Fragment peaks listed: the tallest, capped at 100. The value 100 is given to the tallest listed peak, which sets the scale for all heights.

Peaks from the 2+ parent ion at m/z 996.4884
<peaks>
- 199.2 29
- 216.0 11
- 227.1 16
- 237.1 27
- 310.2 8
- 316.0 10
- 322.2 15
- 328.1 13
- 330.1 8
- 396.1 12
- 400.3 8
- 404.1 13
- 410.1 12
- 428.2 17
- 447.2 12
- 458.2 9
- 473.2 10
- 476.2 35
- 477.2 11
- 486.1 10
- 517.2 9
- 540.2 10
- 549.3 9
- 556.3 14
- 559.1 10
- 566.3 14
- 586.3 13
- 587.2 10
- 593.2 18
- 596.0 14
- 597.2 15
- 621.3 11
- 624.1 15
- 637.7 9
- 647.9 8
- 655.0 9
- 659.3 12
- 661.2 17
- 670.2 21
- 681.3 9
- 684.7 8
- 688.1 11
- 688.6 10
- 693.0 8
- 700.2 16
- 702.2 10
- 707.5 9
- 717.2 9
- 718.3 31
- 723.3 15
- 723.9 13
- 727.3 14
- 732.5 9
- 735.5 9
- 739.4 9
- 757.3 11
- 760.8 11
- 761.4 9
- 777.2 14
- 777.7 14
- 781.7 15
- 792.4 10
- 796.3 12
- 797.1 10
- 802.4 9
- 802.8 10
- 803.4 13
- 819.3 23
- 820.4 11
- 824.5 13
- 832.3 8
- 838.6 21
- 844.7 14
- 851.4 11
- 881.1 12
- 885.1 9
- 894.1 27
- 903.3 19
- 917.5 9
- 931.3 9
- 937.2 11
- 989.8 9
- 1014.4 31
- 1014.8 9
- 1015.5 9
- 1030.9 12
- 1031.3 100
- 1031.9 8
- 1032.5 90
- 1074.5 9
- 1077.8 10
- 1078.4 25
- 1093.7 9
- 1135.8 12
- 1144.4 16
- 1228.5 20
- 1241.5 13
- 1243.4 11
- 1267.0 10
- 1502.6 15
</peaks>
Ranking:
1) IITYGDANIPDTNQNSQK, fairly confident, 90%
Molecular formula: C84H134N24O32
Theoretical neutral mass: 1990.9596 Da
Backbone bonds with an ion: 7 of 17
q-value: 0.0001
Source protein: Pepco domain-containing protein (Tery_2690, Q111E5)
Measured neutral mass: 1990.962 Da
Fragment assignments: 1031.3 -> y9; 476.2 -> y4; 718.3 -> y6; 1014.4 -> y9-NH3; 199.2 -> a2; 819.3 -> y7; 227.1 -> b2; 1144.4 -> y10; 586.3 -> y5-H2O; 1241.5 -> y11-NH3; 328.1 -> b3; 477.2 -> y4 M+1; 473.2 -> b4-H2O; 458.2 -> y4-H2O; 310.2 -> b3-H2O

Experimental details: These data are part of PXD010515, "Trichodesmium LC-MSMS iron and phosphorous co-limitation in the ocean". Taxon: Trichodesmium erythraeum IMS101. enzyme=trypsin. Acquired on Orbitrap Fusion. Low-resolution MS/MS; allow 0.5 m/z on fragment masses.